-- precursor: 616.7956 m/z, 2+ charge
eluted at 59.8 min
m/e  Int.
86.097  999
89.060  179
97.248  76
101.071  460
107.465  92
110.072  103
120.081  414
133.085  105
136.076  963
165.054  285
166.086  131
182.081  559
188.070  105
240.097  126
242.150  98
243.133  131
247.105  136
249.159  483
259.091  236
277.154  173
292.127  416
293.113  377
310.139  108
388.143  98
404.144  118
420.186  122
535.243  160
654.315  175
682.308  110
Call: YIEEFLQQY, secure
Modifications: none; Chemical formula: C59H81N11O18; Calculated mass: 1231.5761 Da; Error: +0.4 ppm; Bonds covered: 5 of 8; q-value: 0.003; Protein: Protein SDA1 homolog (SDAD1, Q9NVU7); Residues: 27-35; Residues whose order the peaks leave open: Y1-I2, L6-Q7
Annotated peaks: y1 +Y 182.081; y2 +Q 310.139; b2 +YI 277.154; b4 +EE 535.243; b5 +F 682.308; y2-H2O 292.127; y2-NH3 293.113; y3-H2O 420.186; a2 249.159; a5 654.315; internal LQ 242.150; internal IE 243.133; internal EE 259.091; immonium L/I 86.097; immonium Q 101.071; immonium F 120.081; immonium Y 136.076

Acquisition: The sample under study is from Homo sapiens. Conditions of this sample: material: kidney tumour tissue; clinical group: renal cell carcinoma; extract: HLA class I immunopeptides (W6/32 immunoprecipitation); fraction: 6. Data were acquired on peptides that had not been treated with a protease. Instrument used: Q Exactive HF.